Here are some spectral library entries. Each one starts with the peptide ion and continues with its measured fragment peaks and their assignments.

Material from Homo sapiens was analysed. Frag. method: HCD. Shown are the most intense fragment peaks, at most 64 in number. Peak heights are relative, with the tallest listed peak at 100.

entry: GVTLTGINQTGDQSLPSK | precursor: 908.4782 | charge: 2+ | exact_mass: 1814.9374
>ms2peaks
> [129.10, 15] = a2
> [130.09, 4] = y1-NH3
> [147.11, 9] = y1
> [157.10, 11] = b2
> [187.14, 8] = int. TL-CO
> [213.12, 4]
> [215.14, 11] = int. TL
> [216.14, 3] = y2-H2O
> [234.15, 11] = y2
> [240.13, 26] = b3-H2O
> [243.11, 3] = int. NQ
> [245.08, 4]
> [258.15, 39] = b3
> [261.09, 3]
> [272.16, 3] = int. LTG
> [313.19, 4] = y3-H2O
> [316.19, 7] = int. TLT
> [325.22, 2]
> [326.21, 3]
> [331.20, 100] = y3
> [341.18, 4]
> [353.22, 11] = b4-H2O
> [355.20, 7]
> [371.23, 3] = b4
> [373.21, 3] = int. TLTG
> [409.25, 2]
> [426.27, 3] = y4-H2O
> [427.26, 3] = y4-NH3
> [429.06, 4]
> [444.28, 19] = y4
> [454.27, 9] = b5-H2O
> [457.05, 3]
> [472.28, 4] = b5
> [493.28, 2]
> [500.09, 4]
> [501.31, 3] = a6
> [511.29, 9] = b6-H2O
> [525.31, 4]
> [529.30, 7] = b6
> [531.32, 9] = y5
> [572.08, 8]
> [614.39, 3] = a7
> [624.37, 7] = b7-H2O
> [642.38, 9] = b7
> [659.37, 10] = y6
> [660.37, 2]
> [701.11, 3]
> [724.98, 2]
> [768.15, 3]
> [826.37, 2]
> [831.43, 18] = y8
> [890.48, 3]
> [932.47, 19] = y9
> [1043.50, 3] = y10-NH3
> [1060.53, 7] = y10
> [1157.57, 3] = b12
> [1174.57, 46] = y11
> [1176.59, 9]
> [1287.67, 4] = y12
> [1344.67, 34] = y13
> [1345.69, 23]
> [1445.73, 26] = y14
> [1446.70, 15]
> [1447.73, 7]
Certainty: 99%

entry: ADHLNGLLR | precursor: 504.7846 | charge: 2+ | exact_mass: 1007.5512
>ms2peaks
> [110.07, 40] = imm H
> [112.09, 3] = imm R-NH3
> [120.08, 6]
> [129.10, 4]
> [136.08, 2]
> [138.07, 3]
> [141.07, 4]
> [156.08, 10]
> [156.11, 3]
> [158.09, 5] = y1-NH3
> [175.12, 27] = y1
> [178.13, 3]
> [223.16, 15] = int. HL-CO
> [225.10, 2] = int. DH-CO
> [235.08, 3]
> [236.07, 4]
> [245.10, 4]
> [249.12, 2]
> [251.15, 16] = int. HL
> [253.09, 12] = int. DH
> [262.13, 2]
> [271.18, 8] = y2-NH3
> [278.13, 5]
> [281.09, 3]
> [285.16, 10] = int. LNG
> [288.11, 2]
> [288.20, 5] = y2
> [299.06, 3]
> [306.12, 42] = b3-H2O
> [324.13, 45] = b3
> [347.18, 3]
> [353.22, 2]
> [366.18, 3] = int. DHL
> [391.21, 4]
> [398.24, 2] = int. LNGL
> [401.29, 3] = y3
> [403.24, 3] = y7-NH3 2+
> [409.22, 5] = a4
> [411.75, 32] = y7 2+
> [419.21, 4] = b4-H2O
> [437.22, 6] = b4
> [441.29, 2] = y4-NH3
> [451.75, 3]
> [458.31, 22] = y4
> [460.26, 2] = y8-H2O 2+
> [465.27, 5]
> [469.27, 4] = y8 2+
> [486.77, 2]
> [487.27, 4]
> [495.78, 8] = parent-H2O 2+
> [535.30, 2]
> [538.30, 2]
> [551.26, 2] = b5
> [554.34, 2]
> [555.33, 17] = y5-NH3
> [572.35, 100] = y5
> [583.32, 4]
> [589.21, 2]
> [667.42, 2]
> [668.41, 6] = y6-NH3
> [685.44, 86] = y6
> [696.41, 3]
> [721.37, 3] = b7
> [822.50, 7] = y7
Certainty: 99%

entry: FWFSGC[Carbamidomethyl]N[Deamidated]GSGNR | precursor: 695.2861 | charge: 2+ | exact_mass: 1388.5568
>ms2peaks
> [114.07, 6]
> [116.07, 5]
> [120.08, 89] = imm F
> [126.05, 10]
> [129.10, 9]
> [130.07, 9]
> [132.08, 14]
> [133.04, 5] = imm C(cam)
> [136.08, 26]
> [138.05, 8]
> [144.07, 8]
> [145.10, 14]
> [147.09, 5]
> [147.11, 6]
> [155.08, 8]
> [159.09, 26] = imm W
> [169.13, 10]
> [173.09, 13]
> [175.09, 100]
> [175.12, 14] = y1
> [186.08, 7]
> [187.09, 26]
> [187.11, 6]
> [197.13, 13]
> [204.09, 6]
> [204.13, 5]
> [207.11, 7] = int. FS-CO
> [215.14, 7]
> [223.11, 14]
> [224.10, 6]
> [235.11, 8] = int. FS
> [242.11, 16]
> [251.10, 6]
> [268.16, 6]
> [289.13, 7]
> [291.16, 13]
> [306.16, 80] = a2
> [315.13, 4]
> [334.15, 74] = b2
> [377.18, 4]
> [438.23, 7]
> [481.22, 5] = b3
> [490.24, 70] = y5
> [511.25, 20]
> [525.27, 13]
> [533.28, 6]
> [559.26, 5]
> [564.31, 5]
> [587.25, 7] = y6-H2O
> [605.26, 28] = y6
> [654.31, 17]
> [753.37, 23]
> [765.29, 9] = y7
> [822.31, 31] = y8
> [838.91, 4]
> [866.46, 16]
> [909.34, 66] = y9
> [940.45, 11]
> [967.50, 25]
> [969.56, 4]
> [1038.40, 6] = y10-H2O
> [1056.41, 90] = y10
> [1130.57, 8]
> [1217.60, 9]
Certainty: 99%

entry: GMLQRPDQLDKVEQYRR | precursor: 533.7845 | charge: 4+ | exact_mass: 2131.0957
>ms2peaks
> [113.07, 72]
> [129.10, 15]
> [136.08, 9] = imm Y
> [141.07, 4]
> [157.11, 4] = y1-H2O
> [161.08, 27] = a2
> [175.12, 28] = y1
> [189.07, 15] = b2
> [217.14, 7]
> [226.12, 7]
> [242.15, 5] = int. LQ
> [268.14, 6]
> [285.17, 4] = int. QR
> [311.68, 11] = y4 2+
> [329.20, 5]
> [398.25, 10] = int. LQR
> [425.73, 9] = y6 2+
> [439.91, 5]
> [481.27, 5] = y7-NH3 2+
> [487.02, 5]
> [489.78, 67] = y7 2+
> [492.26, 5]
> [497.25, 12] = int. QRPD
> [547.29, 16] = y8 2+
> [562.63, 4]
> [568.31, 8] = y13 3+
> [579.29, 5]
> [599.65, 5]
> [603.84, 7] = y9 2+
> [604.99, 6]
> [605.32, 24] = y4-NH3
> [610.33, 22]
> [610.99, 33] = y14 3+
> [611.33, 51] = y14 3+ isotope
> [622.35, 4] = y4
> [636.31, 26]
> [637.01, 4]
> [637.33, 10]
> [643.02, 14]
> [648.69, 73] = y15 3+
> [649.02, 100] = y15 3+ isotope
> [658.86, 6] = y10-H2O 2+
> [659.35, 12] = y10-NH3 2+
> [667.87, 11] = y10 2+
> [691.36, 4]
> [725.37, 6]
> [734.36, 10] = y5-NH3
> [735.38, 12]
> [736.36, 6]
> [738.39, 8]
> [751.39, 5] = y5
> [765.40, 6] = y12-NH3 2+
> [773.91, 15] = y12 2+
> [798.40, 6] = b7
> [804.45, 4]
> [822.46, 4]
> [833.43, 6] = y6-NH3
> [851.48, 4]
> [853.42, 8]
> [867.41, 4]
> [885.97, 6]
> [894.50, 4]
> [894.99, 4]
> [966.50, 20]
Certainty: 99%

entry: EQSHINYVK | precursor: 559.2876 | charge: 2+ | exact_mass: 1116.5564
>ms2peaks
> [110.07, 28] = imm H
> [129.07, 41]
> [129.10, 55] = y1-H2O
> [130.09, 66] = y1-NH3
> [136.08, 66] = imm Y
> [147.08, 12]
> [147.11, 71] = y1
> [175.12, 11]
> [197.10, 11] = int. SH-CO
> [212.10, 11]
> [223.07, 15]
> [225.10, 23] = int. SH
> [228.14, 12] = int. IN
> [237.12, 50]
> [240.10, 40] = b2-H2O
> [241.08, 10] = b2-NH3
> [246.18, 29] = y2
> [250.12, 8] = int. NY-CO
> [251.15, 11] = int. HI
> [258.11, 9] = b2
> [265.12, 8]
> [278.12, 13] = int. NY
> [310.11, 8]
> [327.13, 8] = b3-H2O
> [338.18, 13] = int. SHI
> [377.18, 9] = int. NYV
> [387.22, 14] = y6 2+
> [391.20, 19] = int. INY
> [409.25, 14] = y3
> [418.18, 10]
> [419.18, 8]
> [430.74, 11] = y7 2+
> [436.20, 39]
> [446.18, 16]
> [452.23, 14] = int. SHIN
> [464.19, 64] = b4-H2O
> [523.29, 52] = y4
> [528.26, 9] = int. HINY
> [549.28, 25]
> [550.28, 37] = parent-H2O 2+
> [567.29, 9] = a5
> [577.28, 40] = b5-H2O
> [595.28, 12] = b5
> [615.29, 24]
> [627.32, 10]
> [636.38, 35] = y5
> [667.29, 9]
> [673.31, 7]
> [674.29, 12]
> [691.32, 100] = b6-H2O
> [709.33, 17] = b6
> [714.36, 18]
> [726.33, 7]
> [754.32, 16]
> [773.43, 24] = y6
> [826.39, 26]
> [837.36, 17]
> [844.40, 7] = a7
> [854.38, 84] = b7-H2O
> [855.38, 66] = b7-NH3
> [860.47, 39] = y7
> [872.39, 22] = b7
> [925.45, 8]
> [953.46, 11] = b8-H2O
Certainty: 99%